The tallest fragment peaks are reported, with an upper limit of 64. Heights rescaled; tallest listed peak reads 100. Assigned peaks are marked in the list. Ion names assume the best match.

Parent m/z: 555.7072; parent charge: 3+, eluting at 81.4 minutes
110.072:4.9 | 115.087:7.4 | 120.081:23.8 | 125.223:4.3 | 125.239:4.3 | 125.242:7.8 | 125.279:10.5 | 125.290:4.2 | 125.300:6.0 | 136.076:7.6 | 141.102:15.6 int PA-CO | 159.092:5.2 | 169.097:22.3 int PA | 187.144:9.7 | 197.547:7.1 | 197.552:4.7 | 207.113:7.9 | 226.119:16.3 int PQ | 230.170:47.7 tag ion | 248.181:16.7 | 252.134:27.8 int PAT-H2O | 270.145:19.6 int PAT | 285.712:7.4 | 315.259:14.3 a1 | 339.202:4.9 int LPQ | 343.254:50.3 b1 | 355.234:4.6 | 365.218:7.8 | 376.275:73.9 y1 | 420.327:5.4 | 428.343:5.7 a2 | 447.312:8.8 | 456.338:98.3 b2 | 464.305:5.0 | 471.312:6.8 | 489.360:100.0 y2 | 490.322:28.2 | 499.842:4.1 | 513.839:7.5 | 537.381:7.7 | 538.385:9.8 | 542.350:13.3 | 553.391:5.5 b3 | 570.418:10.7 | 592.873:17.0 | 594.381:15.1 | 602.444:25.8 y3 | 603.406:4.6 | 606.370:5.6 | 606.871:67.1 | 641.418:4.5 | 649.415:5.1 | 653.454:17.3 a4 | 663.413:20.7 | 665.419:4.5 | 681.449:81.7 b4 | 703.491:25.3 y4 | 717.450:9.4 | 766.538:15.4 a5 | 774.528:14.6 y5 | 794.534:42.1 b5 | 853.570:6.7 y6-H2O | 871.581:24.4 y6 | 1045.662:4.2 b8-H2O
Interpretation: [TMT6plex]-LLPQLPATILK[TMT6plex] [very strong, 99%]
Modified residues: a TMT 6/10/11-plex tag on the N-terminus and a TMT 6/10/11-plex tag on K11; Formula: C74[13C]8H143N15[15N]2O18; Bonds covered: 10 of 10; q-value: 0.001; Protein match: Leucine-rich repeat-containing protein 40 (lrrc40, A0A8C5CDX9); Protein positions: 263-273; Measured neutral mass: 1664.100 Da; Residues the ladder does not order: none

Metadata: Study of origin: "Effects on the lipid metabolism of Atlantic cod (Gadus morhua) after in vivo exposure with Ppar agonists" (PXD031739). Sample species: Gadus morhua. Recorded for this sample: material: liver. The sample was digested using trypsin. Data were collected with HCD fragmentation on Q Exactive.